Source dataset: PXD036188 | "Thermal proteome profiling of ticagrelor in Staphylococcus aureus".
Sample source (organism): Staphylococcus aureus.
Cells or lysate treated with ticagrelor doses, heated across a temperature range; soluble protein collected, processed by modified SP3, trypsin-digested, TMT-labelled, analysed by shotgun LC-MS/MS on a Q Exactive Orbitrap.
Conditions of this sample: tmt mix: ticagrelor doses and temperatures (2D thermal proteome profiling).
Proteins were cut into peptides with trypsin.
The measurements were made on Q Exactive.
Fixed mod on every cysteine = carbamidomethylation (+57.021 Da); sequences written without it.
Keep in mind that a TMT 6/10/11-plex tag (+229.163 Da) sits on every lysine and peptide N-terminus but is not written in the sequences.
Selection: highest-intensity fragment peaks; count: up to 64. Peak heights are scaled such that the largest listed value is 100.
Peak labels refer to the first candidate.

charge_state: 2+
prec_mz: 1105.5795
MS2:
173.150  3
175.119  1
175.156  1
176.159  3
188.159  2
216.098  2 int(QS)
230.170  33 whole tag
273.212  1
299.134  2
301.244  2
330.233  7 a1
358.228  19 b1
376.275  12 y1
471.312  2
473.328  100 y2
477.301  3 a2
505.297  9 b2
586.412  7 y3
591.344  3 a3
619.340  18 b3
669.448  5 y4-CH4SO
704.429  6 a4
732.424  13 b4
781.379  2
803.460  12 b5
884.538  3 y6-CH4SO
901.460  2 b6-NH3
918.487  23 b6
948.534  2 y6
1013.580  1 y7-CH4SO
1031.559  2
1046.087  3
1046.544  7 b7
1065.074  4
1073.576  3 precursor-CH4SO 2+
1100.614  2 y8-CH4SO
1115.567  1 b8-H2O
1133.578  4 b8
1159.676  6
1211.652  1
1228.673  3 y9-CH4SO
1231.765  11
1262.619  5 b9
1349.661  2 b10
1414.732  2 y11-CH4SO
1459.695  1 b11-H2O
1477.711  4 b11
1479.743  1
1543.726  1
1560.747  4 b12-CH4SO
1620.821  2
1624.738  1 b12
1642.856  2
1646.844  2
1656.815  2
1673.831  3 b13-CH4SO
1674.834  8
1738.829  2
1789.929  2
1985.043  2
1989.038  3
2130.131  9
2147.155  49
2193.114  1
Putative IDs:
1. QFNLADQSESQM[Oxidation]IPK (prob. 99%)
Modified residues: oxidation on M12
Elemental formula: C90[13C]8H158N22[15N]2O31S
Precursor mass error: -0.5 ppm
Share of listed intensity explained: 71%
Backbone bonds with an ion: 14 of 14
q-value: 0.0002
Protein: HTH-type transcriptional regulator SarS (sarS, Q7A2Y8)
Stretches of unproven order: none